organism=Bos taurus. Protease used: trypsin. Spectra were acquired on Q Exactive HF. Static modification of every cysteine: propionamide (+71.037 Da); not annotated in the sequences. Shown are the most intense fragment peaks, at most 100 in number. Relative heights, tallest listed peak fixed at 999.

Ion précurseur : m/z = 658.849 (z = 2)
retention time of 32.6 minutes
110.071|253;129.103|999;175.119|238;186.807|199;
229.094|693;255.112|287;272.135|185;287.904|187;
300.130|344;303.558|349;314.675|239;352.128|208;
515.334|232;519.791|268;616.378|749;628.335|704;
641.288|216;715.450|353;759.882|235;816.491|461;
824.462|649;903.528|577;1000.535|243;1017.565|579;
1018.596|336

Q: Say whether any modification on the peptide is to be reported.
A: Modifications to report: none.

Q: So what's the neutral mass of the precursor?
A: Result 1315.683 Da; calc: (m/z − 1.00728) × 2.

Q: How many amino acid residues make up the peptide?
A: Residue count: 13.

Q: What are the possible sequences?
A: GGNANSTVTQVLR
Probability: 0.99

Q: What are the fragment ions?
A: 175.119 [y_1] | 515.334 [y_4] | 616.378 [y_5] | 715.450 [y_6] | 816.491 [y_7] | 903.528 [y_8] | 1017.565 [y_9] | 229.094 [b_3] | 300.130 [b_4] | 1000.535 [y_9-NH3] | 272.135 [a_4]

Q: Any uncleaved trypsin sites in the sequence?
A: No site was missed.

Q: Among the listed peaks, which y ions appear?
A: y1, y4, y5, y6, y7, y8 and y9.

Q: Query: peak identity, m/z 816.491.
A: You are looking at y_7 at m/z 816.491, which corresponds to the last 7 residues (TVTQVLR), charge 1+.